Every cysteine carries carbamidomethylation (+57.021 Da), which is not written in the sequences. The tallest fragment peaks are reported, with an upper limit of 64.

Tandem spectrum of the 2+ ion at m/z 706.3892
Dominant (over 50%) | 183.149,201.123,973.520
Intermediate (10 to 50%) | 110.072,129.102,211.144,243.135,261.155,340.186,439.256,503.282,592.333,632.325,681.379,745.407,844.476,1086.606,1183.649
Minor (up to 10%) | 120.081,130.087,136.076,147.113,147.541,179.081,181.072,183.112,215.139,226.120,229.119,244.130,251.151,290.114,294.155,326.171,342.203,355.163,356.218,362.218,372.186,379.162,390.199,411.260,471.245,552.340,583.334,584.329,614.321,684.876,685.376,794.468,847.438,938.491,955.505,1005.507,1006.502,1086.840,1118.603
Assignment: unknown

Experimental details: Proteins were proteolysed with trypsin. Instrument for these spectra: Q Exactive.